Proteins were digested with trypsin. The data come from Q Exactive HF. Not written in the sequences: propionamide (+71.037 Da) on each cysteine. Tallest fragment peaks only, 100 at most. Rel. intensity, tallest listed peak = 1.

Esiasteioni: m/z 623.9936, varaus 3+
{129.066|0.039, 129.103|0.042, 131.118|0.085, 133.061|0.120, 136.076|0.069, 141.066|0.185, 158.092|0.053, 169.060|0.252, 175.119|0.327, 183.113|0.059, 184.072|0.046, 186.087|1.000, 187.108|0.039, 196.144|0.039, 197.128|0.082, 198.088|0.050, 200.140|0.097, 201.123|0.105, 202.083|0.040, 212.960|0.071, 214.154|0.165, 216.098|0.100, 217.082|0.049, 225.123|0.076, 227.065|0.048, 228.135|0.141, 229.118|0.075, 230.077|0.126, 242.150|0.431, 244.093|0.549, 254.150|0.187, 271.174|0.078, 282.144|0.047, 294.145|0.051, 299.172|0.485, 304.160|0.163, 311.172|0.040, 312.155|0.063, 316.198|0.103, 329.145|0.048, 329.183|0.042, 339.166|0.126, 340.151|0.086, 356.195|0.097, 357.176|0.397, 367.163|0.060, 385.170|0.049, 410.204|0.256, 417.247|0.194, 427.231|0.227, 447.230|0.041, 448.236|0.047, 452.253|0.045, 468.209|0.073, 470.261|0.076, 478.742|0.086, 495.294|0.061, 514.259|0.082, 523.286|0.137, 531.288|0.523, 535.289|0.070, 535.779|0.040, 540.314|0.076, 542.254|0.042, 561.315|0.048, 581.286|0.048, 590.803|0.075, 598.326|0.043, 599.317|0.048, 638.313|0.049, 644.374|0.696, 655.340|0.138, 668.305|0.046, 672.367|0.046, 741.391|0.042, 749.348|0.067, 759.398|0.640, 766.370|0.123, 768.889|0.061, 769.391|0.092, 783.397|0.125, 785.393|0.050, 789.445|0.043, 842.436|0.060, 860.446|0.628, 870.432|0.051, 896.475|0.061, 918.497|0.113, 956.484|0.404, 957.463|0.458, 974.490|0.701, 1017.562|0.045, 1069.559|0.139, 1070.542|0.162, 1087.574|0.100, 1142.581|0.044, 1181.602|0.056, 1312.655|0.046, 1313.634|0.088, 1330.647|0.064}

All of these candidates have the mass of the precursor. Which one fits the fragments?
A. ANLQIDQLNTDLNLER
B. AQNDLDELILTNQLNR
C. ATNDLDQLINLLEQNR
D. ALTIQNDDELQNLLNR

A, which is ANLQIDQLNTDLNLER.

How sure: firm
Marked peaks: a2 (158.092); b2-NH3 (169.060); y1 (175.119); b2 (186.087); internal NT-H2O (198.088); internal NL-CO (200.140); internal ID-CO (201.123); internal LQ-CO (214.154); internal NT (216.098); internal TD (217.082); internal NL (228.135); internal ID (229.118); internal LQ (242.150); internal DQ (244.093); a3 (271.174); b3-NH3 (282.144); b3 (299.172); y2 (304.160); internal LNT-H2O (311.172); internal LNT (329.183); internal NLQ (356.195); internal QID (357.176); b4-NH3 (410.204); y3 (417.247); b4 (427.231); internal LQID (470.261); y8-H2O(2+) (478.742); y4-NH3 (514.259); b5-NH3 (523.286); y4 (531.288); y9-H2O(2+) (535.289); y9-NH3(2+) (535.779); b5 (540.314); y10-H2O(2+) (599.317); b6-NH3 (638.313); y5 (644.374); b6 (655.340); y6-H2O (741.391); y6 (759.398); b7-NH3 (766.370); b7 (783.397); y7-H2O (842.436); y7 (860.446); b8 (896.475); y8-H2O (956.484); y8-NH3 (957.463); y8 (974.490); y9-H2O (1069.559); y9-NH3 (1070.542); y9 (1087.574); y11-H2O (1312.655); y11-NH3 (1313.634); y11 (1330.647)